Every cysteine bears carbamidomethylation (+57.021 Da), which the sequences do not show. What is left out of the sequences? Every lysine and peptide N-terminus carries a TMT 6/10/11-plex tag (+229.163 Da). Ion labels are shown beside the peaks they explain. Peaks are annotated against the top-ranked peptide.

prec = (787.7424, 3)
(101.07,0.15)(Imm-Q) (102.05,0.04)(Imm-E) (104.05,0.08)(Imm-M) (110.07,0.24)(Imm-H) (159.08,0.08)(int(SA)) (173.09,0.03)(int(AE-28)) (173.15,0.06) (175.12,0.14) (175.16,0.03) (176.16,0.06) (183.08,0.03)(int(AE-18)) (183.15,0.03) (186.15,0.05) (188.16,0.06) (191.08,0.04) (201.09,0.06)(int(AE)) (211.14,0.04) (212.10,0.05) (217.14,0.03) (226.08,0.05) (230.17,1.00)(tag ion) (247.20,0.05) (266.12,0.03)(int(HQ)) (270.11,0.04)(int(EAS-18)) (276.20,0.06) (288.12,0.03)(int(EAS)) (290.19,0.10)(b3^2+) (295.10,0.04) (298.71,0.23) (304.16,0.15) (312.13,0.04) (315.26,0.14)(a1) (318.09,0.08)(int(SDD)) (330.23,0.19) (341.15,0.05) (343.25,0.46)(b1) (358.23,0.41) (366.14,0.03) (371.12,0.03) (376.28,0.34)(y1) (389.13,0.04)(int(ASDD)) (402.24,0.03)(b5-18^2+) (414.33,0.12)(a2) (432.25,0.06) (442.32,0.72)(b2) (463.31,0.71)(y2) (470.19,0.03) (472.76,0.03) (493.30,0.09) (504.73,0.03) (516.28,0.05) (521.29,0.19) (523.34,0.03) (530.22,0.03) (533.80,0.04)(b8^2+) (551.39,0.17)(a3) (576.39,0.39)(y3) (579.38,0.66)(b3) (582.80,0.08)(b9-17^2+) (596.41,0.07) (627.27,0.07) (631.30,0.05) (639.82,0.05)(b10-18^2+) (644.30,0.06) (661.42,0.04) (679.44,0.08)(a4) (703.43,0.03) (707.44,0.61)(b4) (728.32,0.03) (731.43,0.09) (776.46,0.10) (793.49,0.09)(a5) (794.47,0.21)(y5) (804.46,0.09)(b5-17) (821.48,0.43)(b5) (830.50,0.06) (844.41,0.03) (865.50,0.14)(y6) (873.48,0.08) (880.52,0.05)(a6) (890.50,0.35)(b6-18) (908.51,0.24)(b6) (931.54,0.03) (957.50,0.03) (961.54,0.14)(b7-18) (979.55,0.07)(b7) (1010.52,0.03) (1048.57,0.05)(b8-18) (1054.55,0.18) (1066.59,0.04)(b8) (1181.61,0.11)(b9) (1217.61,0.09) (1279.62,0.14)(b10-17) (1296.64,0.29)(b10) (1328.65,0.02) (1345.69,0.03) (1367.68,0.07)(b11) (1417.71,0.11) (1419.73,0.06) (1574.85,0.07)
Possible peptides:
- LVHQNSASDDAEASMISK	99%
Modified residues: only the fixed ones
Error: +0.3 ppm
Matched intensity: 71%
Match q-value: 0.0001
Source protein: Cullin-1 (CUL1, Q13616)
Location: 474-491
Observed mass: 2360.205 Da
Residues whose order the peaks leave open: S14-M15

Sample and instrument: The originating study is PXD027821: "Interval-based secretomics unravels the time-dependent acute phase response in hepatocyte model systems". The specimen is from Homo sapiens. Recorded for this sample: material: secretome (cell culture supernatant). The protein sample was treated with trypsin for digestion. Instrument: Q Exactive.